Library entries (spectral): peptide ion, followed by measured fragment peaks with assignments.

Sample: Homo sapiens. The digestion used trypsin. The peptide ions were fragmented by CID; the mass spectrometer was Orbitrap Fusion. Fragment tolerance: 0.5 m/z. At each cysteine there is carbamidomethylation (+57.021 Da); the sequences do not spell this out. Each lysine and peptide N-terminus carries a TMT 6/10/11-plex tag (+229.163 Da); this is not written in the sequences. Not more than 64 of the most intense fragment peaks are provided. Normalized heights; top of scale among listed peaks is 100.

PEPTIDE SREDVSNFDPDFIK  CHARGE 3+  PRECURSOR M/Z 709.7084
359.2(7) | 360.2(3) | 376.2(10) = y1 | 424.9(4) | 463.3(5) | 473.2(4) = b2 | 489.2(6) = y2 | 563.2(6) | 582.8(3) = b8^2 | 586.9(3)
600.3(6) | 601.3(3) | 602.4(4) = b3 | 631.0(4) | 631.9(3) | 636.4(19) = y3 | 637.4(4) = y3 13C | 639.7(3) | 640.4(100) = b9^2 | 641.8(3)
642.9(5) | 654.1(4) | 663.6(4) | 665.9(5) | 673.3(3) | 677.4(3) | 684.4(4) | 685.4(4) | 688.5(3) | 697.2(3)
698.0(3) | 700.8(6) | 703.8(6) | 718.5(3) | 729.2(4) | 735.3(4) | 736.2(4) | 746.4(11) = b11^2 | 752.4(5) | 753.3(3)
764.3(3) | 768.6(3) | 782.0(3) | 796.8(3) | 802.3(4) | 816.4(3) = b5 | 820.0(4) | 824.3(6) | 832.8(4) | 847.6(4)
848.5(42) = y5 | 849.5(9) = y5 13C | 871.5(6) | 872.3(7) | 876.7(5) | 889.4(3) | 915.1(3) | 981.3(4) | 984.4(3) | 986.0(6)
1002.5(7) | 1024.3(8) | 1046.6(6) | 1279.6(5) = b9
Confidence: confident, 99%